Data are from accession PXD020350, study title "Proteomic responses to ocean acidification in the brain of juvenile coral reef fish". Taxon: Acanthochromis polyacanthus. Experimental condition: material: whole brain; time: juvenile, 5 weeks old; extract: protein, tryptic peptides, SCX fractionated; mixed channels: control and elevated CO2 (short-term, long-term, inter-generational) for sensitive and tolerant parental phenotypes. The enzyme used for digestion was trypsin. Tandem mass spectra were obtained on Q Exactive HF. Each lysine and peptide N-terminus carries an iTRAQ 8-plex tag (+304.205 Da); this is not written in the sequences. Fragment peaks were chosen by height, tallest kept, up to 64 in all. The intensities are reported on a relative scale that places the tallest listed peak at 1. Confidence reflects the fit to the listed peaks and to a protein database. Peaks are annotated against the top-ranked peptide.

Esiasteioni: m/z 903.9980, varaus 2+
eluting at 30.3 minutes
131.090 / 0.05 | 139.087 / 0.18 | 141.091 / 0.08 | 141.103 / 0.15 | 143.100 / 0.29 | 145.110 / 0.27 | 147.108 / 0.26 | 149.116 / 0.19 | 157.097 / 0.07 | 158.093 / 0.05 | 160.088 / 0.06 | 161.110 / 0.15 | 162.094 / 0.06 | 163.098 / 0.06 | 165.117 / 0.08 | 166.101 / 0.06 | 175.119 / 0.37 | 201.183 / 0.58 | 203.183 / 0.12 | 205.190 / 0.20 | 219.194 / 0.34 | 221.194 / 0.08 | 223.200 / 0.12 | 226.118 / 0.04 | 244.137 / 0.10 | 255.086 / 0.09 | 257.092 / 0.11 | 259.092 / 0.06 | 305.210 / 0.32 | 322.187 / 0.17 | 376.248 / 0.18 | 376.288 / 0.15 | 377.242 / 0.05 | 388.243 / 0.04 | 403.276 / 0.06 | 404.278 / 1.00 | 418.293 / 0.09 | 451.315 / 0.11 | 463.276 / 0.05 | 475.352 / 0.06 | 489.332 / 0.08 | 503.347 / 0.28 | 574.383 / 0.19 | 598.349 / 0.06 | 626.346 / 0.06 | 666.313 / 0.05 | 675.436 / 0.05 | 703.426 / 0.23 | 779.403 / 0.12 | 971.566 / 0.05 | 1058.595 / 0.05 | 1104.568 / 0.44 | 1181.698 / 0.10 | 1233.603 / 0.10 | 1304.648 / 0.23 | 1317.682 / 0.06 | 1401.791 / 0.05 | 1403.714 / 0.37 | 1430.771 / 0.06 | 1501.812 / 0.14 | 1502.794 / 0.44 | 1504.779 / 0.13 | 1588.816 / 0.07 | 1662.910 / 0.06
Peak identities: 175.119 y_1+; 322.187 y_2+; 666.313 y_5+; 779.403 y_6+; 1104.568 y_9+; 1233.603 y_10+; 1304.648 y_11+; 1403.714 y_12+; 404.278 b_1+; 503.347 b_2+; 574.383 b_3+; 703.426 b_4+; 158.093 y_1-NH3+; 376.288 a_1+; 475.352 a_2+; 675.436 a_4+; 305.210 tag ion
Top candidate: VVAEPVELSQEFR
Certainty: firm, 99%
Modifications: only the fixed ones
Elemental formula: C74[13C]7H131N20[15N]O25
Theoretical neutral mass: 1805.9830 Da
Precursor mass error: -0.9 ppm
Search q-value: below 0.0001